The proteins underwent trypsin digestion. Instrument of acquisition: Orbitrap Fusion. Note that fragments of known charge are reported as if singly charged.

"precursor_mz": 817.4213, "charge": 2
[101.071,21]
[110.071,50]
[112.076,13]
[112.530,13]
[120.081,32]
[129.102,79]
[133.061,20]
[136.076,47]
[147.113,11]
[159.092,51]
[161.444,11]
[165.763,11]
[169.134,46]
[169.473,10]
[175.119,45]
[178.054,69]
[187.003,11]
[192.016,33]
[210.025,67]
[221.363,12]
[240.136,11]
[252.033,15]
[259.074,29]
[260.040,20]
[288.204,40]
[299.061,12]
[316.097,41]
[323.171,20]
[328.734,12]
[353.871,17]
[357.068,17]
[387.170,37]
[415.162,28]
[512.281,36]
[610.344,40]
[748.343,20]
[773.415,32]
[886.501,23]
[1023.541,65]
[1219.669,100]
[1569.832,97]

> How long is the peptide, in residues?
14 amino acid residues.

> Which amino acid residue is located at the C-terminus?
R, arginine.

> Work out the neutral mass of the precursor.
Taking the proton mass 1.00728 off the m/z and then multiplying by 2 gives 1632.828 Da.

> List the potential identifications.
[-17.0265]-QM[+15.9949]GVPVHINIEEIR - 99%

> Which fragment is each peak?
101.071 is Q immonium; 110.071 is H immonium; 175.119 is y1; 259.074 is b2; 288.204 is y2; 316.097 is b3; 387.170 is a4; 415.162 is b4; 512.281 is y8^2; 610.344 is y10^2; 748.343 is b7; 773.415 is y6; 886.501 is y7; 1023.541 is y8; 1219.669 is y10